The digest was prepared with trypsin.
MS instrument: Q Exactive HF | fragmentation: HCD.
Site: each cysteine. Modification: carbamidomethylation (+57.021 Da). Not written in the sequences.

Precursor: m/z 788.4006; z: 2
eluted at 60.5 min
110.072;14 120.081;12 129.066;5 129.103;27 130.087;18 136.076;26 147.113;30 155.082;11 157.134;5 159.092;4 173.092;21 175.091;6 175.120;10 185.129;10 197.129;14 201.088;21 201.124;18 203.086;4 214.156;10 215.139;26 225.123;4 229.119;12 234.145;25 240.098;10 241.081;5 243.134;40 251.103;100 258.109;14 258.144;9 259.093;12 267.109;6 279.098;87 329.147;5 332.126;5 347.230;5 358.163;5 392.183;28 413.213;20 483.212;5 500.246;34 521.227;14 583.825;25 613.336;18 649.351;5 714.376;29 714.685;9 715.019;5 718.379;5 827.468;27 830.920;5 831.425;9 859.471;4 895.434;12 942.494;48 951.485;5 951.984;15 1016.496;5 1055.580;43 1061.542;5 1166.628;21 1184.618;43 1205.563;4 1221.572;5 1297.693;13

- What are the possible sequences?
  DYLELDLTLSHEK (99%)

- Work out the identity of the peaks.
  a(2): 251.103
b(2): 279.098
y(8): 942.494
y(9): 1055.580
y(10): 1184.618
LE internal: 243.134
y(4): 500.246
y(1): 147.113
y(6): 714.376
b(3): 392.183
y(7): 827.468
y(1)-H2O: 129.103
immonium Y: 136.076
LT internal: 215.139
y(10)-H2O: 1166.628
y(3): 413.213
LS internal: 201.124
y(1)-NH3: 130.087
y(5): 613.336
b(4): 521.227
immonium H: 110.072
LT-H2O internal: 197.129
y(11): 1297.693
LD internal: 229.119
y(2)-H2O: 258.144
HE internal: 267.109
ELD internal: 358.163
y(4)-NH3: 483.212
y(11) 2+: 649.351
LE-H2O internal: 225.123

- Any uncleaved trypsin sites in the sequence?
  No missed cleavages.